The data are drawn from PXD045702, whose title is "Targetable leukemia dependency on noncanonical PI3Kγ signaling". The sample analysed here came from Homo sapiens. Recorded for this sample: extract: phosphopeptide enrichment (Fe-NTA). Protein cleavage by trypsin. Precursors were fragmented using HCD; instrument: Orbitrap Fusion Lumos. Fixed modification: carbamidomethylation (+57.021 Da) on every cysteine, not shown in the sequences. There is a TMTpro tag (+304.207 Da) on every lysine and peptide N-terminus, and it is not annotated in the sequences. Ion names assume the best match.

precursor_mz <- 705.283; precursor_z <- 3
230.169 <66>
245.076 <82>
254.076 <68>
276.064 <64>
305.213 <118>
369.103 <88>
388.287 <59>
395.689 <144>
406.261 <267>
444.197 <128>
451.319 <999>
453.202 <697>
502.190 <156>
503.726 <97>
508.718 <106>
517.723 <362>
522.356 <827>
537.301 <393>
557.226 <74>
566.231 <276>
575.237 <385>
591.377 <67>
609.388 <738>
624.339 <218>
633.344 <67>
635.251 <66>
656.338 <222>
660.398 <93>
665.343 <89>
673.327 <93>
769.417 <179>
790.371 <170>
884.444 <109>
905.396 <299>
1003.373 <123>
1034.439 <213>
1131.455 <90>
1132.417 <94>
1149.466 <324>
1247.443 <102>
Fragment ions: 245.076 (internal DE), 276.064 (internal DC), 305.213 (whole tag), 406.261 (b1), 451.319 (y1), 522.356 (y2), 537.301 (b2), 591.377 (y3-18), 609.388 (y3), 769.417 (y4), 884.444 (y5), 1003.373 (b6-98), 1132.417 (b7-98), 1247.443 (b8-98)
Suggested sequence: TMS[Phospho]S[Phospho]DDEDCSAK
Estimated probability: 99%
Mods: phosphorylation on S3 and phosphorylation on S4; Chemical formula: C65[13C]14H132N16[15N]4O38P2S2; Bonds covered: 7 of 11; Organism: Homo sapiens